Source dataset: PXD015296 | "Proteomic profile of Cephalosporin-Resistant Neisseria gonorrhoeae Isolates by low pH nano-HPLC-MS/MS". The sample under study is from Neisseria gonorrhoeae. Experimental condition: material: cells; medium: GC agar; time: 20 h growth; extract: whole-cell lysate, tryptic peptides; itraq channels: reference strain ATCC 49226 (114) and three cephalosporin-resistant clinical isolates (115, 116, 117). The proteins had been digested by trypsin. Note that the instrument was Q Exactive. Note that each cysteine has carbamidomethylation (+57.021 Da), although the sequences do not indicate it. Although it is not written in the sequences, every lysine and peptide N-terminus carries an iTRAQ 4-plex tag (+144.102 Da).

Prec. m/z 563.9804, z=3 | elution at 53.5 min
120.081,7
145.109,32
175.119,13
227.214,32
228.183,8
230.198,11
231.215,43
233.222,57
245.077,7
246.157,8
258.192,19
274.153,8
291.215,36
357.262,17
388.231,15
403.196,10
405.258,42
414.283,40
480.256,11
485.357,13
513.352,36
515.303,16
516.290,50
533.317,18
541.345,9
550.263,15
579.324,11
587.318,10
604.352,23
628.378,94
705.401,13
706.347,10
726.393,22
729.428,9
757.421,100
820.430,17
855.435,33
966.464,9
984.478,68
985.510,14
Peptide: IVGVDEIDTAQNK
Reliability: secure, 99%
Molecular formula: C67[13C]6H124N18[15N]2O25
Theoretical neutral mass: 1688.9188 Da
Cleavages seen: 12 of 12
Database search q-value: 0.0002
Protein: Transcription elongation factor GreB (greB, A0A1D3GV74)
Location: 109-121
Species: Neisseria gonorrhoeae
Neutral mass: 1688.919 Da
Stretches of unproven order: none
Ions assigned: 757.421 b6; 628.378 b5; 516.290 y3-NH3; 405.258 y2; 414.283 b3; 291.215 y1; 513.352 b4; 145.109 cleaved tag; 604.352 y4; 258.192 b1; 533.317 y3; 820.430 y6; 357.262 b2; 515.303 y3-H2O; 388.231 y2-NH3; 485.357 a4; 705.401 y5; 230.198 a1; 729.428 a6; 245.077 int(DE)
Likely interfering peptide: EEFVGFTR, charge 2, m/z 564.79; its peaks: 175.119 y1; 403.196 b2; 480.256 y4; 550.263 b3; 579.324 y5; 726.393 y6; 855.435 y7